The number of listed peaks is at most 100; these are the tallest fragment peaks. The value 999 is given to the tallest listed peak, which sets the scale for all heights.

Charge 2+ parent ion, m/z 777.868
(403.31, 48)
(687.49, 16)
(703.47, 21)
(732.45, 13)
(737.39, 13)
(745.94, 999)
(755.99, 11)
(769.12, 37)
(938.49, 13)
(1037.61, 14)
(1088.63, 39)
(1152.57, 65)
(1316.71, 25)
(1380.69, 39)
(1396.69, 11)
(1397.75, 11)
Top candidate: [+229.1629]-QC[+57.0215]M[+15.9949]C[+57.0215]LVDLDR (prob. 0.90)
Bond coverage: 3 of 9
Protein's organism: Homo sapiens
Observed mass: 1553.721 Da
Order not fixed by the main ion series: Q1-L5, V6-D7, L8-D9
Ions assigned:
- y3, 403.31
- parent-H2O 2+, 769.12
- b5, 938.49
- b7, 1152.57
- b9, 1380.69

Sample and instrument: The sample was taken from Homo sapiens. Experimental condition: run type: fraction series; strain: Jurkat; material: cells; health: T-cell acute lymphoblastic leukemia cell line; time: 4 hours; tmt channels: vehicle (DMSO) x3, ALV1 1 µM, ALV2 1 µM; fraction: 14. Proteins were cut into peptides with trypsin. Note that the data were acquired on Orbitrap Fusion Lumos with CID fragmentation. The fragment scans are low resolution (about ±0.5 m/z).